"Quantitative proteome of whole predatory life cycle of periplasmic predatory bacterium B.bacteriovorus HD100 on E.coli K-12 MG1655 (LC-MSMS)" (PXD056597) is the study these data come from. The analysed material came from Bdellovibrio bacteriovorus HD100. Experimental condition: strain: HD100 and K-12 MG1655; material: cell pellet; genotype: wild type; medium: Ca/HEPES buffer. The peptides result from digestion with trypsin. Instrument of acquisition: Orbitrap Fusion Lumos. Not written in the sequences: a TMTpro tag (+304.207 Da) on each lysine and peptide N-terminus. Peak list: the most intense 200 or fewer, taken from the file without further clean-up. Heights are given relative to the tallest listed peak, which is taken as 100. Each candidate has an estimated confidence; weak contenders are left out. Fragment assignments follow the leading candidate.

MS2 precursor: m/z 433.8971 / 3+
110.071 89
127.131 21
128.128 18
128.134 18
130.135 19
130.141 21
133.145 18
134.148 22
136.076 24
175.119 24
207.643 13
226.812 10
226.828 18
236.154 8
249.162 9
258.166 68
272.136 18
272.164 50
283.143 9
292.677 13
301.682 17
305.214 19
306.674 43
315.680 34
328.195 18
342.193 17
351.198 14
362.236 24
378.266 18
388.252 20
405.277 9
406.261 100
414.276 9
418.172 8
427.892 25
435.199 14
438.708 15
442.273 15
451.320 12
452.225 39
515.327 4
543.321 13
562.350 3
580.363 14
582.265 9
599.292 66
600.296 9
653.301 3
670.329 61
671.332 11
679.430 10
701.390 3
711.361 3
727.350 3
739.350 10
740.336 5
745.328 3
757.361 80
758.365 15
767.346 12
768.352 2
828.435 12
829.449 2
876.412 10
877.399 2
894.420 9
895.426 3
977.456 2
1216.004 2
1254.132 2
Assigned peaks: y1 (175.119), y3 (452.225), y4 (599.292), y5 (670.329), y6 (757.361), y7 (894.420), b1 (406.261), b2 (543.321), b2++ (272.164), b3++ (315.680), b4 (701.390), b4++ (351.198), y2-NH3 (272.136), y4-NH3 (582.265), y5-NH3 (653.301), y6-H2O (739.350), y6-NH3 (740.336), y7-H2O (876.412), y7-NH3 (877.399), y7-H2O++ (438.708), b3-H2O++ (306.674), b4-H2O++ (342.193), a1 (378.266), a2 (515.327), precursor-H2O+++ (427.892), imm. H (110.071), imm. Y (136.076), tag ion (305.214), reporter (127.131), reporter (128.128), reporter (128.134), reporter (130.135), reporter (130.141), reporter (133.145), reporter (134.148), y4 M+1 (600.296), y5 M+1 (671.332), y6 M+1 (758.365), y7 M+1 (895.426)
Match: THSAFYNR [high, 99%]
Modified residues: only the fixed ones
Elemental formula: C52[13C]7H87N15[15N]2O16
Precursor mass error: +0.2 ppm
Share of listed intensity explained: 73%
Bond coverage: 6 of 7
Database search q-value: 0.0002
Protein match: FliG protein (fliG, Q6MIY0)
Taxon: Bdellovibrio bacteriovorus
Measured neutral mass: 1298.669 Da